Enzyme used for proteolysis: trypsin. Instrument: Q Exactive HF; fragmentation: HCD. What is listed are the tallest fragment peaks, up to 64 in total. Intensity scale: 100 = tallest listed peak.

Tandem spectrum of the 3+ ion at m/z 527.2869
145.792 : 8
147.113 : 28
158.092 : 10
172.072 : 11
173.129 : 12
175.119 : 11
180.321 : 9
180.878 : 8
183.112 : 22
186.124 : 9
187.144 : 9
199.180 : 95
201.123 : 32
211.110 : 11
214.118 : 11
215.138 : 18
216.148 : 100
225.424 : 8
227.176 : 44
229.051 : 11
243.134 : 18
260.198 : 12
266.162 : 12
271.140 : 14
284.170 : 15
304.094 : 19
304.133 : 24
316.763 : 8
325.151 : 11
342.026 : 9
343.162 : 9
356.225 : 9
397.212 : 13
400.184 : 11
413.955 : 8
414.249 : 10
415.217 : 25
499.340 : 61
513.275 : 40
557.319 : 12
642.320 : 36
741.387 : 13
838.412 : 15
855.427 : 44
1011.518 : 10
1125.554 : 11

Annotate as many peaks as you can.
147.11 y1 +K, 284.17 y2 +H, 513.28 y5 +GAT, 642.32 y6 +E, 741.39 y7 +V, 855.43 y8 +N, 1011.52 y10 +GV, 1125.55 y11 +N, 227.18 b2 +IL, 266.16 y2-H2O, 838.41 y8-NH3, 199.18 a2, 271.14 internal VNG, 325.15 internal EVN-H2O, 343.16 internal EVN, 400.18 internal EVNG

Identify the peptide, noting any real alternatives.
ILEVNGVNVEGATHK
Certainty: 99%
Runners-up: none found

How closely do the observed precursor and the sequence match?
The error is +1.5 ppm relative to the theoretical m/z of 527.2861.

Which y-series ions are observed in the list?
y1, y2, y5, y6, y7, y8, y10 and y11.

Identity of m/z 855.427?
Identity of m/z 855.427: y8 - the last 8 residues (NVEGATHK), charge 1+.